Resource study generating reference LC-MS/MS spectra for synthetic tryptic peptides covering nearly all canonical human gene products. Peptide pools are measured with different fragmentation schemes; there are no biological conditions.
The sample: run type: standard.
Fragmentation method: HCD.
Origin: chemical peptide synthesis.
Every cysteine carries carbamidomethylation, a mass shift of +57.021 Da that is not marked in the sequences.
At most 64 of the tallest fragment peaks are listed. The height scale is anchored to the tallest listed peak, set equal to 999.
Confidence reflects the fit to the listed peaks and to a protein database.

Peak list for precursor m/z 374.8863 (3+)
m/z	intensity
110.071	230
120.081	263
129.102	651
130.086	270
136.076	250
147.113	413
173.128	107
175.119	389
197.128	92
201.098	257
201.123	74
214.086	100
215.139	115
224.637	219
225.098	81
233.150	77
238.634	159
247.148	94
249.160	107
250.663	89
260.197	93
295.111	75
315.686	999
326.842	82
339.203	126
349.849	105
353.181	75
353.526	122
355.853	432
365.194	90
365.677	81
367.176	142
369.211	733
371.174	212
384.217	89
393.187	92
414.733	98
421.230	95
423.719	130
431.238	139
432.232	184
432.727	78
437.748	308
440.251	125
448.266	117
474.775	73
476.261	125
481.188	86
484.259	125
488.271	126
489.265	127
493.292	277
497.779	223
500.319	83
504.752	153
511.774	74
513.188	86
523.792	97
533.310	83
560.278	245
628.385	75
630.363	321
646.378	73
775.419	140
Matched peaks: imm. H (110.071) | y1-H2O+ (129.102) | y1-NH3+ (130.086) | y1+ (147.113) | b4-NH3++ (238.634) | b4++ (247.148) | y2+ (260.197) | y5++ (315.686) | b3-NH3+ (339.203) | int LNH (365.194) | b6-NH3++ (367.176) | p-NH3+++ (369.211) | int PCI (371.174) | y6++ (384.217) | b7-NH3++ (423.719) | b7++ (432.232) | y7-NH3++ (432.727) | b4-NH3+ (476.261) | int PCII (484.259) | y8-NH3++ (489.265) | b4+ (493.292) | y8++ (497.779) | y4+ (533.310) | y5+ (630.363)
Proposed peptide: KLNHPCIIK (0.99)
Modifications: only the fixed ones
Elemental formula: C50H87N15O12S
Calculated mass: 1121.6379 Da
Explained intensity: 52%
Backbone bonds with an ion: 6 of 8
Stretches of unproven order: L2-N3, C6-I7